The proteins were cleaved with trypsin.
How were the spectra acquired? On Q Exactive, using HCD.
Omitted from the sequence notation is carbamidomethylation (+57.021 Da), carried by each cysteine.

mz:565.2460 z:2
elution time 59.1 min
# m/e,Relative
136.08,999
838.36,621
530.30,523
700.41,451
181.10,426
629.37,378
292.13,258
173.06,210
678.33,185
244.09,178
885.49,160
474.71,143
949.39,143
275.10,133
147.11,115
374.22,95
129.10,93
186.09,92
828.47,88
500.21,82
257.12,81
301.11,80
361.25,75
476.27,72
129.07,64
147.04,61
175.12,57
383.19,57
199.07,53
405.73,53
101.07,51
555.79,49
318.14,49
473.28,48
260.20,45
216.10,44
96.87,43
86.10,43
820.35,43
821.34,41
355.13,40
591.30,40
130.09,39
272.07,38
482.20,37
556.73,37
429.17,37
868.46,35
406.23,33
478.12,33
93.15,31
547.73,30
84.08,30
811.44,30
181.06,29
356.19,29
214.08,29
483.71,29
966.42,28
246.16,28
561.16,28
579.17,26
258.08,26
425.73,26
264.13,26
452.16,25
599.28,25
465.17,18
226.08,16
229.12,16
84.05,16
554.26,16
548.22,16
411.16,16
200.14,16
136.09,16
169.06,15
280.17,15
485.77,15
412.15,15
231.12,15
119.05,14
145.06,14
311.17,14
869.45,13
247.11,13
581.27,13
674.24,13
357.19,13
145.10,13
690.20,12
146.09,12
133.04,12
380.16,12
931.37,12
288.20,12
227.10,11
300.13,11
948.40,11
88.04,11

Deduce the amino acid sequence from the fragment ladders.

For precursor m/z 565.2460 and charge 2+: neutral mass 1128.477 Da.

y ladder from the C-terminus, baseline water + proton = 19.018:
y1 147.11: +128.09 = K
y2 260.20: +113.09 = L/I
y3 361.25: +101.05 = T
y4 476.27: +115.02 = D
y5 591.30: +115.03 = D
y6 678.33: +87.03 = S
y7 838.36: +160.03 = C(+57.02)
y8 966.42: +128.06 = Q
From the final y ion to the whole peptide (MH+): 163.06 = Y

b ladder, starting at 1.007 for a proton, read from the N-terminus:
b2 292.13: +291.12 = a gap that may be Q + Y (this step gives no order)
b3 452.16: +160.03 = C(+57.02)

The peptide that matches is YQCSDDTLK, with a calculated mass of 1128.476 Da. The steps do not tell L from I, so the letters chosen there are not shown by the ladders.

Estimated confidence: confident, 99%
Assignments: 84.05 = imm. Q-NH3 | 84.08 = imm. K-NH3 | 86.10 = imm. L/I | 88.04 = imm. D | 101.07 = imm. Q | 129.10 = y1-H2O | 130.09 = y1-NH3 | 133.04 = imm. C(cam) | 136.08 = imm. Y | 147.11 = y1 | 260.20 = y2 | 264.13 = a2 | 275.10 = b2-NH3 | 292.13 = b2 | 361.25 = y3 | 452.16 = b3 | 474.71 = y8-H2O^2 | 476.27 = y4 | 478.12 = int(CSDD) | 483.71 = y8^2 | 556.73 = prec-NH3^2 | 591.30 = y5 | 678.33 = y6 | 820.35 = y7-H2O | 821.34 = y7-NH3 | 838.36 = y7 | 948.40 = y8-H2O | 949.39 = y8-NH3 | 966.42 = y8
Looks chimeric with: DGAGQAVGVQAR/2 at m/z 564.79, with 173.06 = b2 | 175.12 = y1 | 244.09 = b3 | 246.16 = y2 | 301.11 = b4 | 374.22 = y3 | 429.17 = b5 | 473.28 = y4 | 500.21 = b6 | 530.30 = y5 | 599.28 = b7 | 629.37 = y6 | 700.41 = y7 | 828.47 = y8 | 885.49 = y9